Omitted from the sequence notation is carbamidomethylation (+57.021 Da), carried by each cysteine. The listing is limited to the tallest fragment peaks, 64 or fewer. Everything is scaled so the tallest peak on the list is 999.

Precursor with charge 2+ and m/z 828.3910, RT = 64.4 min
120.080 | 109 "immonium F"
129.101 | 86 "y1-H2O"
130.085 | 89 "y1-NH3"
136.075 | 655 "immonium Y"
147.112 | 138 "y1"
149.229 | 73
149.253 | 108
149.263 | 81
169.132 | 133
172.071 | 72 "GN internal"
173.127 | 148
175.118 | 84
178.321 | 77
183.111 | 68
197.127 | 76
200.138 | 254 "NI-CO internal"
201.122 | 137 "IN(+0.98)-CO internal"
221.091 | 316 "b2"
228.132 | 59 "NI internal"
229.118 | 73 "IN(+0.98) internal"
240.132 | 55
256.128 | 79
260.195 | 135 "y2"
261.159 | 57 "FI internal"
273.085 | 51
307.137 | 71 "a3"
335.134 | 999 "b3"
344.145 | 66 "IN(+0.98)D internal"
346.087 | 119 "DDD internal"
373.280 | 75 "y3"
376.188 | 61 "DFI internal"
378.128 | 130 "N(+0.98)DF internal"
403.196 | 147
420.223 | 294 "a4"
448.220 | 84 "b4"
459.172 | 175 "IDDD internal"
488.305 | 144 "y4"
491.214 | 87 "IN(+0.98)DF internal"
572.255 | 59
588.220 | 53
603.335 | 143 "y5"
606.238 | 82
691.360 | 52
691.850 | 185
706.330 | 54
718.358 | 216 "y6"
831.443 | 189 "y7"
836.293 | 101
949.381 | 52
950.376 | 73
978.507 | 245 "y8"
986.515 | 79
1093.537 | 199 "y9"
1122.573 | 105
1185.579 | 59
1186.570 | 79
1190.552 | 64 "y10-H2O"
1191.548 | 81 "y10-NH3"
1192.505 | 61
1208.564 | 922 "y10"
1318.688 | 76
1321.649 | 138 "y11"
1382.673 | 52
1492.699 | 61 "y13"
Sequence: YGNIN(+0.98)DFIDDDLIK (prob. 99%)
Modifications: deamidation on N5
Theoretical neutral mass: 1654.7726 Da
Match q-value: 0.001
Neutral mass: 1654.767 Da

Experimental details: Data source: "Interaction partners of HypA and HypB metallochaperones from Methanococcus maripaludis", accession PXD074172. The biological source of the sample is Methanococcus maripaludis. Recorded for this sample: material: Strep-Tactin affinity-purified protein complexes. Protease: trypsin. MS/MS acquired on Orbitrap Fusion Lumos.